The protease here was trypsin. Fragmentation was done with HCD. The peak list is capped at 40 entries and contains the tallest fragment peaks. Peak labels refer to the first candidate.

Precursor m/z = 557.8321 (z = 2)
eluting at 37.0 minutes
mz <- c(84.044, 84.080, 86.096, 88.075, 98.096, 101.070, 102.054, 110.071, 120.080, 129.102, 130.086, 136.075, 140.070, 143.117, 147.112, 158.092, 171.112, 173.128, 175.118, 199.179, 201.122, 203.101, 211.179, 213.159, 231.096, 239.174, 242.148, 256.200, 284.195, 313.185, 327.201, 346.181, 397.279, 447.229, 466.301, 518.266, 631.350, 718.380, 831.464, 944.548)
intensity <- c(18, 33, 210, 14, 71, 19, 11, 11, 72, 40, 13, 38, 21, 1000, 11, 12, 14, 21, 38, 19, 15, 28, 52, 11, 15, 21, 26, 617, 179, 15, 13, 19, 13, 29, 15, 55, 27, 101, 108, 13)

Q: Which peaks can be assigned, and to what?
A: 175.12 is y1 +R; 346.18 is y3 +GN; 447.23 is y4 +T; 518.27 is y5 +A; 631.35 is y6 +L; 718.38 is y7 +S; 831.46 is y8 +I; 944.55 is y9 +L; 171.11 is b1 +(cam)-I; 284.20 is b2 +L; 397.28 is b3 +I; 158.09 is y1-NH3; 466.30 is b4-H2O; 143.12 is a1; 256.20 is a2; 173.13 is internal IS-CO; 201.12 is internal IS; 86.10 is imm(L/I)

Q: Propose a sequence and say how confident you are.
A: (cam)-ILISLATGNR
Confidence: strong

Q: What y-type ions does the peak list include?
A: y1, y3, y4, y5, y6, y7, y8 and y9.

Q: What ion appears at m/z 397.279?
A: The signal at m/z 397.279 is annotated b3: the first 3 residues (ILI), charge 1+.